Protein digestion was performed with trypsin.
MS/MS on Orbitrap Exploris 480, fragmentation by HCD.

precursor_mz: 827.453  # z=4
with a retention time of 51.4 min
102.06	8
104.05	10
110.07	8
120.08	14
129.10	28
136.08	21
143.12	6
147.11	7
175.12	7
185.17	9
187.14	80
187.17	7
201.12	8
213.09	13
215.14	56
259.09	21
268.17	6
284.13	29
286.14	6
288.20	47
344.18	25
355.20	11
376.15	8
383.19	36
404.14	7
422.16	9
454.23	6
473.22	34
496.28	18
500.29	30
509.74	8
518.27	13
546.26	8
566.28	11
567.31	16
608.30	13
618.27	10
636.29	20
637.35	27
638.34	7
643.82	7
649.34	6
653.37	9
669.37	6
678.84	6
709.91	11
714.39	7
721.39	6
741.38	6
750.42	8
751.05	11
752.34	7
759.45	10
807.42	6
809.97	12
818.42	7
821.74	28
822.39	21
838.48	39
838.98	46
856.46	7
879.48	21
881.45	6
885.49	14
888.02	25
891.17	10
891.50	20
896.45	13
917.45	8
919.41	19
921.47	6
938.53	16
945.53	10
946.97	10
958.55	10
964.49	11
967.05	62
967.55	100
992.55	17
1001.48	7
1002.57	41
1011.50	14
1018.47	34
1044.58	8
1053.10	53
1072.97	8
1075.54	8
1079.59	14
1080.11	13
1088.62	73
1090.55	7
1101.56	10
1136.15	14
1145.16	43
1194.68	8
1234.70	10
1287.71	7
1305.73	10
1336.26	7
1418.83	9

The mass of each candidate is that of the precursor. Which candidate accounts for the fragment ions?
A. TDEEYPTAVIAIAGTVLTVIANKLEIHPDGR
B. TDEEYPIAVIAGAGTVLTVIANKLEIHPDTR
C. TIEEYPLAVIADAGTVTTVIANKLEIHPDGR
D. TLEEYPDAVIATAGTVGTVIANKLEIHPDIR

Choose D, TLEEYPDAVIATAGTVGTVIANKLEIHPDIR. Compare the matched b and y ions: 6 for A, 7 for B, 10 for C and 33 for D.

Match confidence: 0.99
Annotated peaks:
967.55 y18^2 isotope
187.14 a2
1088.62 y21^2
967.05 y18^2
215.14 b2
1053.10 y20^2
288.20 y2
838.98 y15^2 isotope
1145.16 y22^2
1002.57 y19^2
838.48 y15^2
383.19 internal PDAV
1018.47 b9
473.22 b4
500.29 y4
284.13 internal PDA
637.35 y5
888.02 y16^2
344.18 b3
259.09 internal EE
136.08 immonium Y
879.48 y7
636.29 b5
891.50 y26^3 isotope
919.41 b8
496.28 internal PDAVI
992.55 y8
938.53 y17^2
567.31 internal PDAVIA
1136.15 y22-H2O^2
1079.59 y21-H2O^2
608.30 a5
213.09 internal PD
1080.11 y21-NH3^2
809.97 y14^2
709.91 y12^2
1305.73 y11
958.55 y18-NH3^2
618.27 b5-H2O
1234.70 y10
759.45 y13^2
945.53 y27^3
891.17 y26^3
422.16 internal EEY
653.37 y11^2
1418.83 y12
110.07 immonium H
376.15 internal YPD
201.12 internal TV
750.42 y6
1194.68 y23^2
102.06 immonium E
1044.58 y20-NH3^2
1287.71 y25^2
175.12 y1
404.14 internal EEY-H2O
1336.26 y26^2
286.14 internal DAV